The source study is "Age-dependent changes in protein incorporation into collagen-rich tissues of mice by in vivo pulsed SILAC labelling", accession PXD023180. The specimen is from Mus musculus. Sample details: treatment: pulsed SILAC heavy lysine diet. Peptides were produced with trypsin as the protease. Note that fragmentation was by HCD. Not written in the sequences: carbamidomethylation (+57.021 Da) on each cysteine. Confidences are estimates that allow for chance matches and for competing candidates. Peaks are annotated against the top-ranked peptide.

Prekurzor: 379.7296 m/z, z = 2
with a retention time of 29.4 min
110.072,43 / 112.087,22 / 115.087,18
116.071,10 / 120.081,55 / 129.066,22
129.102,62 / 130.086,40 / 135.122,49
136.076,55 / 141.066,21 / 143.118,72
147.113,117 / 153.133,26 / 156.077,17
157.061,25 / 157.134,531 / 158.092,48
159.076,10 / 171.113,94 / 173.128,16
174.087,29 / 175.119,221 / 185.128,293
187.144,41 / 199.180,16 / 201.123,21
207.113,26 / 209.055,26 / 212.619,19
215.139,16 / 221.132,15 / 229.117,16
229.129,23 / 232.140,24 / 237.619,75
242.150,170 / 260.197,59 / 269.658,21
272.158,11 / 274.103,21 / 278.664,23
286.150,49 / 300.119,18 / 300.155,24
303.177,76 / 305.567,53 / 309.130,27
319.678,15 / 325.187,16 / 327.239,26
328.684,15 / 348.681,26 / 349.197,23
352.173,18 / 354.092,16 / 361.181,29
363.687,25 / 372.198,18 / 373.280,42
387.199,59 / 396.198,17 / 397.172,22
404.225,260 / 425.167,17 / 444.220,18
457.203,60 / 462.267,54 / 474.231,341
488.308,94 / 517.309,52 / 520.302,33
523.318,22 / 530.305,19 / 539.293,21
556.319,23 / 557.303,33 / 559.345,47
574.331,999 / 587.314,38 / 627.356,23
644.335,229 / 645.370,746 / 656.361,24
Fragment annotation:
ion	m/z
y1	175.12
y3	303.18
y4	404.23
y5	517.31
y6	574.33
y7	645.37
b2	185.13
b3	242.15
y1-NH3	158.09
y2-NH3	229.13
y3-NH3	286.15
y4-NH3	387.20
y6-H2O	556.32
y6-NH3	557.30
y6-H2O++	278.66
y7-H2O	627.36
a2	157.13
int AG	129.07
int TG-H2O	141.07
int GL-CO	143.12
int TG	159.08
int GL	171.11
int LT-CO	187.14
int LT	215.14
int GLT	272.16
immonium R-NH3	112.09
Likeliest peptide: IAGLTGAR, 99%
Formula: C32H59N11O10; Monoisotopic mass: 757.4446 Da; Error: +0.0 ppm; Bonds covered: 6 of 7; Source protein: Collagen alpha-1(III) chain (Col3a1, P08121); Protein positions: 948-955; Species: Mus musculus; Cleavage: one end was not made by the enzyme; Order taken from the database: G6-A7